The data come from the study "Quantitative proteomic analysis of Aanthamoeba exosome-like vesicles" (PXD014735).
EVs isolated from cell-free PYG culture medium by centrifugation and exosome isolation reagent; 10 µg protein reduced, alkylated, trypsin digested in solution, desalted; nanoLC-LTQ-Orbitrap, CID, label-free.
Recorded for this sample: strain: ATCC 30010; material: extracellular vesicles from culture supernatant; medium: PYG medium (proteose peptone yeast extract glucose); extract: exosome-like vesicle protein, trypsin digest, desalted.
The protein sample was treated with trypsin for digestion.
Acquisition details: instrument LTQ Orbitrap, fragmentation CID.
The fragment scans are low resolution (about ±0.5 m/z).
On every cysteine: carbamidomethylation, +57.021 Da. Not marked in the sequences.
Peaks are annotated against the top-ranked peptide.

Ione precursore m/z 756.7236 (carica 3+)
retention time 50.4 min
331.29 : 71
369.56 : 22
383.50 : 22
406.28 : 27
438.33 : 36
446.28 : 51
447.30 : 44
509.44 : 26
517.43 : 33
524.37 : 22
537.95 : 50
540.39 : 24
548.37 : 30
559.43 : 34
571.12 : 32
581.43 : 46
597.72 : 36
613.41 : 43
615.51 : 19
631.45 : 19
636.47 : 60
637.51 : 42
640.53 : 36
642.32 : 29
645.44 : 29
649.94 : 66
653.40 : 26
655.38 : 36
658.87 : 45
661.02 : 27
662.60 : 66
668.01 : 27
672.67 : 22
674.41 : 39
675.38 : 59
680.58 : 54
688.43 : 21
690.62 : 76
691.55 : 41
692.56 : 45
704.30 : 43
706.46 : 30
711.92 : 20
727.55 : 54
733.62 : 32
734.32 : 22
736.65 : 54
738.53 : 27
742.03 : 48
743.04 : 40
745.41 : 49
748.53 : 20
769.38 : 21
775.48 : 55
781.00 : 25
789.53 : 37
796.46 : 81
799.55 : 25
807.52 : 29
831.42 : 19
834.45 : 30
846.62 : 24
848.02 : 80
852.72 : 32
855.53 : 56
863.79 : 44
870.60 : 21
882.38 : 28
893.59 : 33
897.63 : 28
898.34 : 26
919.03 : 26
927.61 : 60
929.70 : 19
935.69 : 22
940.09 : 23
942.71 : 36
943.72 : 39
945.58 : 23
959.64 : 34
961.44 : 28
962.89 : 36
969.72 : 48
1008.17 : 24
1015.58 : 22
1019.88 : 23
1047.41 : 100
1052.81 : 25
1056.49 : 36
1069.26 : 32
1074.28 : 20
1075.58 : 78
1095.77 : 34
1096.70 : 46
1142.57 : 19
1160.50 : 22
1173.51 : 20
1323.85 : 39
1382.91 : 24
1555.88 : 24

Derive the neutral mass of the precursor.
2267.149 Da, obtained as 3 × (m/z − 1.00728).

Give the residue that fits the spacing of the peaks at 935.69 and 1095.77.
The peaks are 160.08 apart, matching cysteine (C) with carbamidomethylation with residue mass 160.03.

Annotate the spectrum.
331.29 → y3 +PSK
446.28 → y4 +D
559.43 → y5 +L
674.41 → y6 +D
775.48 → y7 +T
945.58 → y9 +GL
1173.51 → y11 +VE
438.33 → b5
636.47 → b7 +VV
807.52 → b9 +GN
935.69 → b11 +AG
1095.77 → b12 +C
548.37 → b12(2+)
597.72 → b13(2+) +V
1323.85 → b14 +E
662.60 → b14(2+)
855.53 → b18(2+)
969.72 → b20(2+) +LD
870.60 → y8-H2O
653.40 → b14-H2O(2+)
738.53 → b16-H2O(2+)
846.62 → b18-H2O(2+)
1052.81 → b22-H2O(2+)
509.44 → a6

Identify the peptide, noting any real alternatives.
APVGIVVGNAGCVEGLTDLDPSK
Probability: 0.99
Alternative assignments: none